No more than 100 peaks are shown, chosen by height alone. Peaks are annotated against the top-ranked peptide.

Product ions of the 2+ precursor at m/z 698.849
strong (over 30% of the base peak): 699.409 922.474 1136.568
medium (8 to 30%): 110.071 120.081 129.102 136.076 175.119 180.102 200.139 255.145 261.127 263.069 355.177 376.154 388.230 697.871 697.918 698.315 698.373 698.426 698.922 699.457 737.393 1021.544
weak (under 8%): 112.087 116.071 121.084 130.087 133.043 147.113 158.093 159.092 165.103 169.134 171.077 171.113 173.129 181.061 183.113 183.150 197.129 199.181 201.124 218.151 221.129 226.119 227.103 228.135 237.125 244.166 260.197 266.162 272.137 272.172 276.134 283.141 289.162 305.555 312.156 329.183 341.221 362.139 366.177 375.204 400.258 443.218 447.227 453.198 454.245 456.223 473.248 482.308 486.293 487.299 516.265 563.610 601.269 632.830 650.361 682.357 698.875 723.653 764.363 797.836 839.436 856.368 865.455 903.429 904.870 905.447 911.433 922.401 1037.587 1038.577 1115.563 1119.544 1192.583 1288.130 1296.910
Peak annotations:
| m/z | ion |
|---|---|
| 175.119 | y1 +R |
| 289.162 | y2 +N |
| 388.230 | y3 +V |
| 487.299 | y4 +V |
| 650.361 | y5 +Y |
| 737.393 | y6 +S |
| 865.455 | y7 +Q |
| 922.474 | y8 +G |
| 1021.544 | y9 +V |
| 1136.568 | y10 +D |
| 261.127 | b2 +IM[Oxidation] |
| 376.154 | b3 +D |
| 158.093 | y1-NH3 |
| 272.137 | y2-NH3 |
| 905.447 | y8-NH3 |
| 1119.544 | y10-NH3 |
| 197.129 | b2-CH4SO |
| 312.156 | b3-CH4SO |
| 362.139 | M[Oxidation]DV internal |
| 112.087 | immonium R-NH3 |
| 136.076 | immonium Y |
Likeliest peptide: IM[Oxidation]DVGQSYVVNR (firm)
Chemical formula: C59H97N17O20S
Calculated mass: 1395.6816 Da
Explained intensity: 32%
Species: Homo sapiens
Order not shown by the fragments: I1-M2

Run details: Taxonomy: Homo sapiens. Sample conditions: clinical group: histologically normal; time: adult; material: ovary; extract: SDS-PAGE gel protein fractionation; method: gel fractionation, LTQ Orbitrap Elite; fraction: 15. The digesting enzyme was trypsin. The data were collected using HCD fragmentation.